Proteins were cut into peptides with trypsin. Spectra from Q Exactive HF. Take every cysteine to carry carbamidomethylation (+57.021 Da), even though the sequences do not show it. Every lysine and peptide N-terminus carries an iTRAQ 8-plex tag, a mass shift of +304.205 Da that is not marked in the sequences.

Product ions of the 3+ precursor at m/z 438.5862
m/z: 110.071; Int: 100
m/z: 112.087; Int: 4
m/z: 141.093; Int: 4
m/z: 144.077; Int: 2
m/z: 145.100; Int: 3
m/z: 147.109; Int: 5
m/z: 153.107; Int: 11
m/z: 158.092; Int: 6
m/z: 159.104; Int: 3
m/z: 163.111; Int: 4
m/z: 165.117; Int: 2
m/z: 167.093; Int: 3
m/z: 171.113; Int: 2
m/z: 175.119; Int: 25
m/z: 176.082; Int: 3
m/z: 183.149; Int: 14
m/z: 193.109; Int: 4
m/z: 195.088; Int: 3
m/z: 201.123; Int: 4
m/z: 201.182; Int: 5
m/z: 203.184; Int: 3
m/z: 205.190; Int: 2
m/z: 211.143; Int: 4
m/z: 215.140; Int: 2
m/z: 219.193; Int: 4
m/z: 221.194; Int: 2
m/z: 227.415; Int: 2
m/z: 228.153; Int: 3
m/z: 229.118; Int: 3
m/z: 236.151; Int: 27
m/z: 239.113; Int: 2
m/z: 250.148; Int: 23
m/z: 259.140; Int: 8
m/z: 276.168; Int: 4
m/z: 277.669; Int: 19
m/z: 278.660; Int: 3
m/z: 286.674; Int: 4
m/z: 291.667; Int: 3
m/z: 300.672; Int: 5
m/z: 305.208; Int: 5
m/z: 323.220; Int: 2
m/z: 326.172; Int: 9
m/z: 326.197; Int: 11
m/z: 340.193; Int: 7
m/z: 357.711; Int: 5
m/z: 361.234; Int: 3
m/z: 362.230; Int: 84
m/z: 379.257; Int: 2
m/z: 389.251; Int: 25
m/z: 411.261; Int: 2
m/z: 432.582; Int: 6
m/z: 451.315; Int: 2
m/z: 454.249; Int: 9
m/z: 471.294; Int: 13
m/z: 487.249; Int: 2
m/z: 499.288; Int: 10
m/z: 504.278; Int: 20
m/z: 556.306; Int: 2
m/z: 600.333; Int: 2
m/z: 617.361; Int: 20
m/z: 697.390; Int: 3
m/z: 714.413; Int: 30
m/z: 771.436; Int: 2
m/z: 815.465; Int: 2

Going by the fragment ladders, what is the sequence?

The precursor at m/z 438.5862 with charge 3+ has a neutral mass of 1312.737 Da.

Beginning at water plus a proton (19.018), read the y ions from the C-terminus:
y1 175.119: +156.101 = R
y2 276.168: +101.049 = T
y3 389.251: +113.083 = L/I
y4 504.278: +115.027 = D
y5 617.361: +113.083 = L/I
y6 714.413: +97.052 = P
y7 815.465: +101.052 = T
What remains between the final y ion and the whole peptide (MH+)? 498.28 = perhaps G + H, after taking off the terminal +304.21 (order unknown)

Reading the b ions from the N-terminus, with a proton (1.007) as the start:
b1 362.230: +361.223 = G with the terminal +304.21
b2 499.288: +137.058 = H
b3 600.333: +101.045 = T
b4 697.390: +97.057 = P

Spectrum assigned to GHTPLDLTR (calc. 1312.741 Da). The ladders do not distinguish L from I.

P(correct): 0.99
Assignments: 110.071: Imm-H, 362.230: b1, 714.413: y6, 175.119: y1, 389.251: y3, 250.148: b2++, 504.278: y4, 617.361: y5, 183.149: int. PL-CO, 471.294: a2, 499.288: b2, 454.249: b6-H2O++, 326.172: int. PLD, 259.140: y2-NH3, 340.193: b4-H2O++, 158.092: y1-NH3, 432.582: prec-H2O+++, 300.672: b3++, 357.711: y6++, 112.087: Imm-R-NH3, 211.143: int. PL, 276.168: y2, 201.123: int. LD-CO, 229.118: int. LD, 291.667: b3-H2O++, 697.390: b4, 215.140: int. LT, 487.249: y4-NH3, 815.465: y7, 600.333: b3, 239.113: int. HT